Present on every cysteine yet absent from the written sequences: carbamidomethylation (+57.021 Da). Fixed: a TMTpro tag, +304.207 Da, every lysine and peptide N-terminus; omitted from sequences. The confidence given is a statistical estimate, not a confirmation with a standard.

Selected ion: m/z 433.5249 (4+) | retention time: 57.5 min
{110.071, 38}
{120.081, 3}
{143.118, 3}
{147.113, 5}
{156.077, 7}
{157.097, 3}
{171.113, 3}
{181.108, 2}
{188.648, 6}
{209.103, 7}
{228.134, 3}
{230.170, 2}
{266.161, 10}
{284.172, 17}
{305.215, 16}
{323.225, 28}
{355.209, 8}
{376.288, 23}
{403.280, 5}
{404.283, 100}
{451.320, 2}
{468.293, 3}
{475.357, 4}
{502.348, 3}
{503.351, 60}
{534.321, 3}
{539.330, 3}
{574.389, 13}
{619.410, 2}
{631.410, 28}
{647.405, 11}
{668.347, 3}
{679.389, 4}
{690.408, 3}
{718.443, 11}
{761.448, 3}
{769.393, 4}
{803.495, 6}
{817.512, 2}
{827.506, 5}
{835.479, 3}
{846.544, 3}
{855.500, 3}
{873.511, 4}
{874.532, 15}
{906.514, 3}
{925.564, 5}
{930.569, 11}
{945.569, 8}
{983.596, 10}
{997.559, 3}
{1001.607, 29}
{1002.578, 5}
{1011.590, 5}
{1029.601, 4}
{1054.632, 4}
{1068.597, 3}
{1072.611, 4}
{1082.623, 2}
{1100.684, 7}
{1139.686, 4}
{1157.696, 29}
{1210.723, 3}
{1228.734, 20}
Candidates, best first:
  VVAGVASALAHK (very high, 99%)
Modifications: only the fixed ones
Elemental formula: C66[13C]14H137N17[15N]4O20
Monoisotopic mass: 1730.0700 Da
Cleavages seen: 7 of 11
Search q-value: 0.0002
Measured neutral mass: 1730.070 Da
Order not fixed by the main ion series: S7-H11
Peak identities: 110.071: imm. H, 143.118: internal VA-CO, 157.097: internal GV, 171.113: internal VA, 181.108: internal AH-CO, 209.103: internal AH, 228.134: internal VAG, 305.215: cleaved tag, 376.288: a1, 404.283: b1, 451.320: y1, 475.357: a2, 503.351: b2, 574.389: b3, 631.410: b4, 930.569: y6, 983.596: y7-H2O, 1001.607: y7, 1100.684: y8, 1139.686: y9-H2O, 1157.696: y9, 1210.723: y10-H2O, 1228.734: y10

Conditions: The sample analysed here came from Rattus norvegicus. The sample: material: hippocampus; time: young adult (8 weeks old at start); tmt mix: ethanol gavage and water gavage rats; fraction: 3. The sample was digested using trypsin. MS/MS acquired on Q Exactive HF.